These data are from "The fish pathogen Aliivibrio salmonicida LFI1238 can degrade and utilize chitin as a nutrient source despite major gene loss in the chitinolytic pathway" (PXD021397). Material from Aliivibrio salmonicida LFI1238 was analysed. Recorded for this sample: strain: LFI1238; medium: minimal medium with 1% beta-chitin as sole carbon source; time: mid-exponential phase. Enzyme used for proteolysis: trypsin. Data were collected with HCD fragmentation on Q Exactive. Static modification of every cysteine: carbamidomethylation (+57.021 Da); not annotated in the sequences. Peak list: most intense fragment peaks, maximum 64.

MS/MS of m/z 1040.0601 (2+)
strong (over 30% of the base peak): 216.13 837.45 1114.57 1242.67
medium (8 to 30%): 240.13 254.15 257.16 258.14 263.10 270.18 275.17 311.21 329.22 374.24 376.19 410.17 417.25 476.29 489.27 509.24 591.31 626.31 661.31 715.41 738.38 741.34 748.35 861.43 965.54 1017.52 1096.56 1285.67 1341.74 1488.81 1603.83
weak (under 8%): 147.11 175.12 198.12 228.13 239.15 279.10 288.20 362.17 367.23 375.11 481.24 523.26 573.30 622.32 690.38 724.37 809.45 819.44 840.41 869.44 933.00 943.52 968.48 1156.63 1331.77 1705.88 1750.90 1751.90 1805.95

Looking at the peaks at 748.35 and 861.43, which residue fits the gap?
gap=113.08; residue=leucine or isoleucine (L/I); residue mass=113.08

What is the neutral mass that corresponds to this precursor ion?
By the relation M = (m/z − 1.00728) × 2, M is 2078.106 Da.

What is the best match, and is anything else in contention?
SKIFDFVKPGVISGDDVQK
Confidence: 0.99

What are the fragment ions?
[(147.11, "y1"), (198.12, "b2-H2O"), (216.13, "b2"), (228.13, "internal VQ"), (254.15, "internal PGV"), (257.16, "y2-H2O"), (258.14, "y2-NH3"), (263.10, "internal FD"), (270.18, "internal GVI"), (275.17, "y2"), (311.21, "b3-H2O"), (329.22, "b3"), (362.17, "internal DFV"), (367.23, "internal PGVI"), (374.24, "y3"), (375.11, "internal SGDD"), (376.19, "internal IFD"), (410.17, "internal FDF"), (476.29, "b4"), (489.27, "y4"), (509.24, "internal FDFV"), (523.26, "internal IFDF"), (573.30, "b5-H2O"), (591.31, "b5"), (661.31, "y6"), (738.38, "b6"), (748.35, "y7"), (809.45, "a7"), (819.44, "b7-H2O"), (837.45, "b7"), (861.43, "y8"), (965.54, "b8"), (1017.52, "y10"), (1096.56, "y11-H2O"), (1114.57, "y11"), (1242.67, "y12"), (1331.77, "b12"), (1341.74, "y13"), (1488.81, "y14"), (1603.83, "y15"), (1705.88, "b16"), (1750.90, "y16"), (1751.90, "y16 isotope")]

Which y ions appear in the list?
y1, y2, y3, y4, y6, y7, y8, y10, y11, y12, y13, y14, y15 and y16.

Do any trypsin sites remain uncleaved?
1 missed: after K2.